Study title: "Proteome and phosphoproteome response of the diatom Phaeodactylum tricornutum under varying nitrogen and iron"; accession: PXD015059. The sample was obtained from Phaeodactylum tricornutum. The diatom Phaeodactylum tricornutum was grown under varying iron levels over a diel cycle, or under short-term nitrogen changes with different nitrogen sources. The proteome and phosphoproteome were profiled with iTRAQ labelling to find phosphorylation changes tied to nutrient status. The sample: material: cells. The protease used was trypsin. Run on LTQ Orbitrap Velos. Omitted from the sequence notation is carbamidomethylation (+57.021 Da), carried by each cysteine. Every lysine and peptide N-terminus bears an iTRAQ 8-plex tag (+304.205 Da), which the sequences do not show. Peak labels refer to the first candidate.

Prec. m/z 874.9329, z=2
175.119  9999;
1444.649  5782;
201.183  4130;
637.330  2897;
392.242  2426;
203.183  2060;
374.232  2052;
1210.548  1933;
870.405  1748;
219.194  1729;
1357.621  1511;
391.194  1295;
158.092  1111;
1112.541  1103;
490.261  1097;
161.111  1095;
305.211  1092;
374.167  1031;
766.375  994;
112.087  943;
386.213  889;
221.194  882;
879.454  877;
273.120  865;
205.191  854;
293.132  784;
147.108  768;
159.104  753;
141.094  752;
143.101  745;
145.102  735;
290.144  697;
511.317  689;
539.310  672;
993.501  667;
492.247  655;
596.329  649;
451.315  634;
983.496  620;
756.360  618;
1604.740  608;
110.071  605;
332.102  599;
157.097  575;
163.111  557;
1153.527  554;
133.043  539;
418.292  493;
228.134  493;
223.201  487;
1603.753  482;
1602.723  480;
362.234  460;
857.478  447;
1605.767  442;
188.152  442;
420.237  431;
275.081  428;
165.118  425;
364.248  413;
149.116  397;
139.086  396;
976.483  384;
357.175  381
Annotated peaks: y1 at 175.12; y2 at 290.14; y3 at 391.19; y4 at 490.26; y5 at 637.33; y6 at 766.38; y7 at 879.45; y8 at 993.50; y9 at 1153.53; y10 at 1210.55; y11 at 1357.62; b1 at 392.24; b2 at 539.31; b3 at 596.33; b4 at 756.36; b5 at 870.41; b6 at 983.50; b7 at 1112.54; y1-NH3 at 158.09; y2-NH3 at 273.12; y3-NH3 at 374.17; y8-NH3 at 976.48; a1 at 364.25; a2 at 511.32; NL internal at 228.13; CN internal at 275.08; GCN internal at 332.10; NLE internal at 357.18; immonium R-NH3 at 112.09; immonium C(cam) at 133.04; whole tag at 305.21
Best match: SFGCNLEFVTDR (99%)
Formula: C69[13C]7H117N20[15N]O24S | Mass error: +0.4 ppm | Explained intensity: 54% | Bond coverage: 11 of 11 | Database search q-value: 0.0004 | Source protein: Eukaryotic peptide chain release factor subunit 1 (PHATRDRAFT_50796, B7FU01) | Organism: Phaeodactylum tricornutum | Measured neutral mass: 1747.851 Da | Order not fixed by the main ion series: none